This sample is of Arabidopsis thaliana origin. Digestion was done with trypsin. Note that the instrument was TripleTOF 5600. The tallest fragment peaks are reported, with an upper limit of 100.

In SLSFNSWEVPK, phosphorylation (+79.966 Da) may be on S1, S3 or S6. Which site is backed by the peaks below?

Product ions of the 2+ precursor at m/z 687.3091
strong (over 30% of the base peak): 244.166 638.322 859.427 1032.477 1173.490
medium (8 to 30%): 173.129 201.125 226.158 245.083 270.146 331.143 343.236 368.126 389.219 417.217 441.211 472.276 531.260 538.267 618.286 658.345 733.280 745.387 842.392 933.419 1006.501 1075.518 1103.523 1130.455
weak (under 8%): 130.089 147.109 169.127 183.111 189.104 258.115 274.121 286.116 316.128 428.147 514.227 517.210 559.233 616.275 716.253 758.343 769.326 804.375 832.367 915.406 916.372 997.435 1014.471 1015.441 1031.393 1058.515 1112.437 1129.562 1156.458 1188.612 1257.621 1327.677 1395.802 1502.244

There is a fit between b2+ at 201.125 and y9+ at 1173.490 and S3, and none between b2+ at 201.125 and y9+ at 1173.490 and S1. The evidence from y6+ at 745.387, y7+ at 859.427 and y8+ at 1006.501 fits S3 and not S6. Localized to S3: SLS[+79.9663]FNSWEVPK.

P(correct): 99%
Peak labels: 244.166 y2+ | 343.236 y3+ | 472.276 y4+ | 658.345 y5+ | 745.387 y6+ | 859.427 y7+ | 1006.501 y8+ | 1173.490 y9+ | 201.125 b2+ | 368.126 b3+ | 716.253 b6+ | 1031.393 b8+ | 1130.455 b9+ | 130.089 y1-NH3+ | 842.392 y7-NH3+ | 1075.518 y9-H3PO4+ | 1156.458 y9-NH3+ | 538.267 y9-H3PO4++ | 1188.612 y10-H3PO4+ | 183.111 b2-H2O+ | 270.146 b3-H3PO4+ | 417.217 b4-H3PO4+ | 531.260 b5-H3PO4+ | 618.286 b6-H3PO4+ | 804.375 b7-H3PO4+ | 933.419 b8-H3PO4+ | 1032.477 b9-H3PO4+ | 1112.437 b9-H2O+ | 173.129 a2+ | 638.322 prec-H3PO4++ | 316.128 int WE